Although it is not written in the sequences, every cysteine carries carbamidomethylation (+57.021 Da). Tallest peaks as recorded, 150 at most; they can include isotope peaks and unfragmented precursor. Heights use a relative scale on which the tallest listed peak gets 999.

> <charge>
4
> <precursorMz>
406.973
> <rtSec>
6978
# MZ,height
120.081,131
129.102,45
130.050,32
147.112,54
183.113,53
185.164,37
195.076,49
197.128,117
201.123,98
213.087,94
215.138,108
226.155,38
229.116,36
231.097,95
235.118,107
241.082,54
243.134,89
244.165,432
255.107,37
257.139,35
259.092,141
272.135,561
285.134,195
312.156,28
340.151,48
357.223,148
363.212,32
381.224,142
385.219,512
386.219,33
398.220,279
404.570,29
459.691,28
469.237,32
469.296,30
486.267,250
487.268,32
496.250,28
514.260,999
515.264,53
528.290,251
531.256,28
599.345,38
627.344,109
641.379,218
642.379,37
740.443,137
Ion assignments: 120.081 F immonium; 129.102 y1-H2O; 147.112 y1; 201.123 int(DL-CO); 215.138 int(LE-CO); 226.155 y2-H2O; 229.116 int(DL); 231.097 int(EE-CO); 235.118 int(HP); 241.082 int(EE-H2O); 243.134 int(LE); 244.165 y2; 255.107 b2-NH3; 257.139 int(FH-CO); 259.092 int(EE); 272.135 b2; 285.134 int(FH); 357.223 a3; 363.212 y3-H2O; 381.224 y3; 385.219 b3; 386.219 b3 M+1; 398.220 int(LFH); 486.267 a4; 487.268 a4 M+1; 496.250 b4-H2O; 514.260 b4; 515.264 b4 M+1; 528.290 y4; 599.345 a5; 627.344 b5; 641.379 y5; 642.379 y5 M+1; 740.443 y6
Best hit: RDLEIEEVLFHPK, 99%
Modifications: none
Elemental formula: C74H117N19O22
Calculated mass: 1623.8621 Da
Explained intensity: 90%
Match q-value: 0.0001
Observed mass: 1623.863 Da
Residues the ladder does not order: R1-D2

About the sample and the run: The proteins underwent trypsin digestion. Note that the instrument was Q Exactive Plus.